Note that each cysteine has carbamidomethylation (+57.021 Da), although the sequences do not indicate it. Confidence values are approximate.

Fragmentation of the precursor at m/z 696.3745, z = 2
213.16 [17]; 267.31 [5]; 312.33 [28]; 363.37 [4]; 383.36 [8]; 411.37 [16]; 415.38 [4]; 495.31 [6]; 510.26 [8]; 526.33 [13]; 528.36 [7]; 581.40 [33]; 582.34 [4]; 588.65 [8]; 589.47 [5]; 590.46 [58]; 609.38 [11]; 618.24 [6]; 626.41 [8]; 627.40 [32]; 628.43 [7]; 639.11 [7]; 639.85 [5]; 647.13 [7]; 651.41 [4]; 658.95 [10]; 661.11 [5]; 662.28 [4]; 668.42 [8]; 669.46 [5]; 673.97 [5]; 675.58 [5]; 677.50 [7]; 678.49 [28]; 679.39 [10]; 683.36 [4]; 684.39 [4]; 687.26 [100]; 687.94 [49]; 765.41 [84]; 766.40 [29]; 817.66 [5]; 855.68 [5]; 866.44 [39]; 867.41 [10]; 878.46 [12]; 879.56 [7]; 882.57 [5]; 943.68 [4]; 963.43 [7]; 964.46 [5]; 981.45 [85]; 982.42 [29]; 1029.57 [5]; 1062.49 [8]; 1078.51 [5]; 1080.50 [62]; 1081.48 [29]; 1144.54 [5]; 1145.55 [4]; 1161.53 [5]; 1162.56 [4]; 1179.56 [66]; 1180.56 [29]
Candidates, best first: {"IVVVDTPGTFDTK": "almost certain"}
Modified residues: none
Mass error: +0.0 ppm
Matched intensity: 76%
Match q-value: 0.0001
Protein: GTPase IMAP family member 4 (CGI_10000709, K1PF90)
Observed mass: 1390.734 Da
Annotation: 213.16 -> b2 | 312.33 -> b3 | 411.37 -> b4 | 510.26 -> y4 | 526.33 -> b5 | 581.40 -> y11-H2O(2+) | 590.46 -> y11(2+) | 609.38 -> b6-H2O | 627.40 -> b6 | 628.43 -> b6+i | 639.85 -> y12(2+) | 668.42 -> y6 | 687.26 -> precursor-H2O(2+) | 765.41 -> y7 | 766.40 -> y7+i | 866.44 -> y8 | 867.41 -> y8+i | 882.57 -> b9 | 963.43 -> y9-H2O | 981.45 -> y9 | 982.42 -> y9+i | 1029.57 -> b10 | 1062.49 -> y10-H2O | 1080.50 -> y10 | 1081.48 -> y10+i | 1144.54 -> b11 | 1145.55 -> b11+i | 1161.53 -> y11-H2O | 1179.56 -> y11 | 1180.56 -> y11+i

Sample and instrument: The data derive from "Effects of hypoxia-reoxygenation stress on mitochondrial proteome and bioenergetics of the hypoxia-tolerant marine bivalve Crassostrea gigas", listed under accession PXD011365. The material is from Magallana gigas. Sample conditions: material: gill mitochondria; extract: phosphoprotein-enriched mitochondrial proteins. Digestion of the proteins employed trypsin. MS2 resolution: low (0.5 m/z tolerance).